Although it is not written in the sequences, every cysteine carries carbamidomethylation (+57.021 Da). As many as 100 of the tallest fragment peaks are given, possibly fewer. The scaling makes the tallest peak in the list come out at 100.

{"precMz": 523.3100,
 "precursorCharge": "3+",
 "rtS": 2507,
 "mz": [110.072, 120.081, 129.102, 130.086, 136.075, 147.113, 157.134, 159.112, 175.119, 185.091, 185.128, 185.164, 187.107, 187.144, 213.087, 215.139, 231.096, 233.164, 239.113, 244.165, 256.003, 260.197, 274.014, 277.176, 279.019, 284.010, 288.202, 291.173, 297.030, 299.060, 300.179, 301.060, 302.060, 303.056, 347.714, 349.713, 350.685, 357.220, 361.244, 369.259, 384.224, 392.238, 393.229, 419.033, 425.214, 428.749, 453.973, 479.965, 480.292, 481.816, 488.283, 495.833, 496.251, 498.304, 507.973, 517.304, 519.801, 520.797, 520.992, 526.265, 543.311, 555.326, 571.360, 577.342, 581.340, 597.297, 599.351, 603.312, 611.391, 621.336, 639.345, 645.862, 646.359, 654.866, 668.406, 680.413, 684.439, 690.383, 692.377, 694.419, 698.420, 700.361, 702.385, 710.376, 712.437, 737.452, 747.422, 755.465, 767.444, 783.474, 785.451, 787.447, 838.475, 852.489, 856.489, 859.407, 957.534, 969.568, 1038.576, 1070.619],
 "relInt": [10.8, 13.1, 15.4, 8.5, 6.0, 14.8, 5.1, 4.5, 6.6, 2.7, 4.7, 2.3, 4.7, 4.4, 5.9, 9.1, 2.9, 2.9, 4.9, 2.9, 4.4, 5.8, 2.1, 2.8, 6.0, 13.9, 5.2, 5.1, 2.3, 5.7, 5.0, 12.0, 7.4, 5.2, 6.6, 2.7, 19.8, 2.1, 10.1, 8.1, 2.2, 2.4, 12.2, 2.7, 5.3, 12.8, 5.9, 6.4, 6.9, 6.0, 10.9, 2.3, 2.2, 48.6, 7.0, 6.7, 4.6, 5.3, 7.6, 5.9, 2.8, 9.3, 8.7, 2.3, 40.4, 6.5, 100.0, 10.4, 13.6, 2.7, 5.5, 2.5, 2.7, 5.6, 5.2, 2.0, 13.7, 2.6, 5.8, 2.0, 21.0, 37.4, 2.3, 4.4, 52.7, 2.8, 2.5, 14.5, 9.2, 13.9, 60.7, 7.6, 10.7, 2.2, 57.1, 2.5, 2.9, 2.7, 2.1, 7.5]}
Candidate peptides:
  RVLETLASSLHTLK (0.99)
Formula: C69H122N20O21 | Theoretical neutral mass: 1566.9093 Da | Precursor error: -0.7 ppm | Bonds covered: 11 of 13
Annotation:
  599.35 b5
  785.45 y7
  856.49 y8
  712.44 b6
  498.30 b4
  581.34 b5-H2O
  698.42 y6
  129.10 y1-H2O
  147.11 y1
  783.47 b7
  684.44 a6
  611.39 y5
  120.08 b2-NH3++
  428.75 y8++
  393.23 y7++
  110.07 imm(H)
  838.48 y8-H2O
  361.24 y3
  767.44 y7-H2O
  215.14 int(TL)
  571.36 a5
  130.09 y1-NH3
  369.26 b3
  1070.62 b10
  480.29 b4-H2O
  517.30 precursor-H2O+++
  347.71 b6-H2O++
  213.09 int(ET-H2O)
  260.20 y2
  654.87 b12++
  425.21 int(SSLH)
  291.17 b5-H2O++
  157.13 int(LA-CO)
  300.18 b5++
  239.11 int(HT)
  185.13 int(LA)
  187.14 int(TL-CO)
  231.10 int(ET)
  957.53 b9
  969.57 y9
  349.71 y6++
  646.36 b12-NH3++
  645.86 b12-H2O++
  392.24 b7++
  384.22 y7-H2O++
  852.49 b8-H2O
  680.41 y6-H2O
  694.42 b6-H2O

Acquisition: The biological source of the sample is Homo sapiens. Digested with trypsin. The experiment used HCD for fragmentation.